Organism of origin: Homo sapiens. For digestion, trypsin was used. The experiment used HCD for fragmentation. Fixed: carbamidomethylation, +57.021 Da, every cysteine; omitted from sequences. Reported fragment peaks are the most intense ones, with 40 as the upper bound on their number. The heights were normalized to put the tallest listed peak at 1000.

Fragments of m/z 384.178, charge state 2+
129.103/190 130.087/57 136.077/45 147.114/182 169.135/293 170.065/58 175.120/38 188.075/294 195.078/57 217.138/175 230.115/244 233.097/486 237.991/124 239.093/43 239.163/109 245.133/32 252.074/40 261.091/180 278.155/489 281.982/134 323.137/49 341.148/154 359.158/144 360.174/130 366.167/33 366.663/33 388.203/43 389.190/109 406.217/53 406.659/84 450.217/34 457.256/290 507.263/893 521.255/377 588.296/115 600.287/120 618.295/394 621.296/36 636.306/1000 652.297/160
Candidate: METQMK (prob. 99%)
Bonds covered: 5 of 5
From protein: Noelin-3 (OLFM3, Q96PB7)
Location: 117-122
Species: Homo sapiens
Precursor neutral mass: 766.341 Da
Order not fixed by the main ion series: none
Ions assigned: 147.11 y1 | 278.16 y2 | 406.22 y3 | 507.26 y4 | 636.31 y5 | 261.09 b2 | 129.10 y1-H2O | 130.09 y1-NH3 | 388.20 y3-H2O | 389.19 y3-NH3 | 618.30 y5-H2O | 233.10 a2 | 230.12 int(TQ) | 341.15 int(ETQ-H2O) | 359.16 int(ETQ)